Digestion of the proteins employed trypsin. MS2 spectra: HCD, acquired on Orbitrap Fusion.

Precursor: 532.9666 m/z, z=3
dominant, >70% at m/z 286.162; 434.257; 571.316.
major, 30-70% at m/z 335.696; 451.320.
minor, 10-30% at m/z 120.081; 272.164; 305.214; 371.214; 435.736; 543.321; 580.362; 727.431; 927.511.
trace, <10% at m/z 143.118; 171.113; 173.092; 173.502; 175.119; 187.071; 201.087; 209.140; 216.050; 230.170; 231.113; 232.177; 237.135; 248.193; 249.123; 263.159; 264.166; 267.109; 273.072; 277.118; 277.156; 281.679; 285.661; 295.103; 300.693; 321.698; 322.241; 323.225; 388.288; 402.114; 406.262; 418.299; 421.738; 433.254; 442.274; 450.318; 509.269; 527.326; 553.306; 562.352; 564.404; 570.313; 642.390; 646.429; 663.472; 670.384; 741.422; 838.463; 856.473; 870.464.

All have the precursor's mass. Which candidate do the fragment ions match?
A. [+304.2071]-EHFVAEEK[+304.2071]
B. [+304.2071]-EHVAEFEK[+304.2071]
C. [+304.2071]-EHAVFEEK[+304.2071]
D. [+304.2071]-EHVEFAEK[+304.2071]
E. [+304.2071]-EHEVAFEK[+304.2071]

Select B ([+304.2071]-EHVAEFEK[+304.2071]). Totals of matched b and y ions: 6 for A, 15 for B, 9 for C, 9 for D and 9 for E.

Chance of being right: 0.99
Fragment annotation: 286.162 = b2^2+, 571.316 = b2, 434.257 = b1, 451.320 = y1, 335.696 = b3^2+, 371.214 = b4^2+, 580.362 = y2, 727.431 = y3, 543.321 = a2, 435.736 = b5^2+, 305.214 = cleaved tag, 120.081 = imm F, 927.511 = y5, 856.473 = y4, 670.384 = b3, 249.123 = int EF-28, 406.262 = a1, 201.087 = int AE, 562.352 = y2-18, 642.390 = a3, 741.422 = b4, 838.463 = y4-18, 143.118 = int VA-28, 173.092 = int AE-28, 171.113 = int VA, 870.464 = b5, 277.118 = int EF, 237.135 = int HV, 553.306 = b2-18, 281.679 = y2-18^2+, 277.156 = b2-18^2+, 509.269 = b6^2+, 209.140 = int HV-28